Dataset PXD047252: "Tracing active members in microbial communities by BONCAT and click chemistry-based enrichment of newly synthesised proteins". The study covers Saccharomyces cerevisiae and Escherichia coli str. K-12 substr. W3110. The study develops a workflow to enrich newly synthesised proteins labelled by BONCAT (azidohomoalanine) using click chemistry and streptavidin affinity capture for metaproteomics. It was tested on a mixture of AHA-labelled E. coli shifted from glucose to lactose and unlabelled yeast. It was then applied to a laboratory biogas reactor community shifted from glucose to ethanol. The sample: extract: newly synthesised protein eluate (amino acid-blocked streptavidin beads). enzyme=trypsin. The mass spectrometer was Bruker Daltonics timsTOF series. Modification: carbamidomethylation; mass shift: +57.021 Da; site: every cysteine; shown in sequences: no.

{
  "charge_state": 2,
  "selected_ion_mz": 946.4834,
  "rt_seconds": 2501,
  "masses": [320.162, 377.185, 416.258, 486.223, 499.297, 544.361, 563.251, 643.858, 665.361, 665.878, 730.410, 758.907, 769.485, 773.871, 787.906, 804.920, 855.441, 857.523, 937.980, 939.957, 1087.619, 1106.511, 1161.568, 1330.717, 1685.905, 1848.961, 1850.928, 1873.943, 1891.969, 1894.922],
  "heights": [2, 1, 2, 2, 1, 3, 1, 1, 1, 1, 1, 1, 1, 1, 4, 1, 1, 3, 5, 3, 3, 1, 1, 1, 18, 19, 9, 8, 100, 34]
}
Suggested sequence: [Carbamyl]-YLGGEELTEAEIKGALR (good, 85%)
Theoretical neutral mass: 1890.9687 Da | Precursor error: -8.7 ppm | Explained intensity: 17% | Backbone bonds with an ion: 9 of 16 | Protein match: Elongation factor G (fusA, P0A6N0) | Position in protein: 237-253 | Taxon: Escherichia coli | Precursor neutral mass: 1890.952 Da | Order taken from the database: G4-E5, E6-L7, T8-E9, E11-I12, G14-R17
Peak labels: b2+ 320.16, b3+ 377.19, y4+ 416.26, y5+ 544.36, b5+ 563.25, y8+ 857.52, parent-NH3++ 937.98, y10+ 1087.62, b10+ 1106.51, y16+ 1685.91